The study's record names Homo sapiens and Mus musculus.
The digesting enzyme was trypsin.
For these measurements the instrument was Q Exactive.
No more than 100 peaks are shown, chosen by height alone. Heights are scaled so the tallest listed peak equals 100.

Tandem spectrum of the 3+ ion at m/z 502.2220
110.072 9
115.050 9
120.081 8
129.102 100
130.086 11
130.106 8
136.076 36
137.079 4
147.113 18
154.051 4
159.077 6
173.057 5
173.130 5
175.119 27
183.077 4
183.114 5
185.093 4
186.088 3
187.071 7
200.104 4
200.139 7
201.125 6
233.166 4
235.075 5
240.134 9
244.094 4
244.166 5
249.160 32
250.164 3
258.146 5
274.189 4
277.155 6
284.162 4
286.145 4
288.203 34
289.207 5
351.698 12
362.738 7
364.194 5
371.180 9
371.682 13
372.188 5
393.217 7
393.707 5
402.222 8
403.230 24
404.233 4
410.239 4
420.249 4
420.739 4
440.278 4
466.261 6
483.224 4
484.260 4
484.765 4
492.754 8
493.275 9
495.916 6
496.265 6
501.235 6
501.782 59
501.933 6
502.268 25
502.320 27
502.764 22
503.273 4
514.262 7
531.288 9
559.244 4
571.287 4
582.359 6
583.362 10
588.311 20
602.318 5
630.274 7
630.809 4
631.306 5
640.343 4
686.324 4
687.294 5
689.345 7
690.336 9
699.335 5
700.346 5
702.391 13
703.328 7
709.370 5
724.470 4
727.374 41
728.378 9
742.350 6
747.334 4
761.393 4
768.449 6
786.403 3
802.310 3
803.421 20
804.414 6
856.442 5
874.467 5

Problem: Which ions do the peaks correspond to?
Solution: 175.119 (y1+ +R), 288.203 (y2+ +L), 403.230 (y3+ +D), 531.288 (y4+ +Q), 588.311 (y5+ +G), 115.050 (b2+ +GG), 244.094 (b3+ +E), 372.188 (b4+ +K), 630.274 (b6+ +EE), 687.294 (b7+ +G), 514.262 (y4-NH3+), 571.287 (y5-NH3+), 286.145 (y5-NH3++), 483.224 (b5-H2O+), 289.207 (y2+ M+1), 404.233 (y3+ M+1)

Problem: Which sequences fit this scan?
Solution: GGEKEEGDDGQDLR, almost certain

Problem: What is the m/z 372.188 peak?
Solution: The signal at m/z 372.188 is annotated b4+: the first 4 residues (GGEK), charge 1+.

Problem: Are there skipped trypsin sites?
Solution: The count is 1, after K4.

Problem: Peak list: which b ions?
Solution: b2, b3, b4, b6 and b7.